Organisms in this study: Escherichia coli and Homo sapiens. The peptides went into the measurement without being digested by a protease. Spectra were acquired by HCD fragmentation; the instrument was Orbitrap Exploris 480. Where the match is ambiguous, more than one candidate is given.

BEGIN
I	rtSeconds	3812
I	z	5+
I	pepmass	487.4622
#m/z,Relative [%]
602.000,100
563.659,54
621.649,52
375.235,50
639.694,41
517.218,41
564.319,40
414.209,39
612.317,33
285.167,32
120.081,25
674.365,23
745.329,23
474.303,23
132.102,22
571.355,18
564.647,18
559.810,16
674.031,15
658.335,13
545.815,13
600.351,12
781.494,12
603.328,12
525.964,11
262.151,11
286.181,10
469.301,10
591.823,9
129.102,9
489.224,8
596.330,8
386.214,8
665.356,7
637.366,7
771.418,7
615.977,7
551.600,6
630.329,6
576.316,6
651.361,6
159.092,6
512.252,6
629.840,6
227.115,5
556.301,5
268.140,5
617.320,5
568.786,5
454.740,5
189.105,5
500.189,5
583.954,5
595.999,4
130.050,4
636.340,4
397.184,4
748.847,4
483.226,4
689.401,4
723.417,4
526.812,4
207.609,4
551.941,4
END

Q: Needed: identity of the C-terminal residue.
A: Leucine or isoleucine, i.e. L/I.

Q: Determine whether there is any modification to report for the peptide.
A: No, there is none to report.

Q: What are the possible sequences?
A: RQECLDSRFVFDRPLPVSRL (0.99)

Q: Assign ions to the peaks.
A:
Imm-F 120.081
y1 132.102
b3++ 207.609
b2-NH3 268.140
b2 285.167
y5++ 286.181
y3 375.235
a3 386.214
b3-NH3 397.184
b3 414.209
y8++ 469.301
y4 474.303
a4 489.224
b4-NH3 500.189
b4 517.218
y9++ 526.812
b13+++ 551.600
y14+++ 563.659
y5 571.355
b14+++ 583.954
y10++ 600.351
y15+++ 602.000
b15+++ 621.649
y16+++ 639.694
y17+++ 674.031
y17+++ M+1 674.365
y12++ 723.417
b6 745.329
b12++ 748.847
y7 781.494

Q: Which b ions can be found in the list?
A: b2, b3, b4, b6, b12, b13, b14 and b15.

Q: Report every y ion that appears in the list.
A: y1, y3, y4, y5, y7, y8, y9, y10, y12, y14, y15, y16 and y17.